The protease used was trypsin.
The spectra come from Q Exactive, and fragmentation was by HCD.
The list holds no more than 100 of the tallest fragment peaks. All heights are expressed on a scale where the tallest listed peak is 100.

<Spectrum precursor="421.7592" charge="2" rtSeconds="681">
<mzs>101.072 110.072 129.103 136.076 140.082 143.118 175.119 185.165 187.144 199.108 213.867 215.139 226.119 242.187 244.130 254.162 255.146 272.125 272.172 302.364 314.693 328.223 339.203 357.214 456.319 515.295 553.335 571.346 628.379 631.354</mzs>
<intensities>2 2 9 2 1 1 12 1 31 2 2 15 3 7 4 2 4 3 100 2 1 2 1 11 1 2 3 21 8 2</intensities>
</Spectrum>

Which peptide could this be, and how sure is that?
#1 TIIKDPR | 0.98

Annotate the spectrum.
175.119 -> y1+ | 187.144 -> a2+ | 215.139 -> b2+ | 242.187 -> internal IK | 244.130 -> internal KD | 254.162 -> y2-H2O+ | 255.146 -> y2-NH3+ | 272.172 -> y2+ | 314.693 -> y5++ | 328.223 -> b3+ | 357.214 -> internal IKD | 456.319 -> b4+ | 515.295 -> y4+ | 553.335 -> b5-H2O+ | 571.346 -> b5+ | 628.379 -> y5+

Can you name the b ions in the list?
b2, b3, b4 and b5.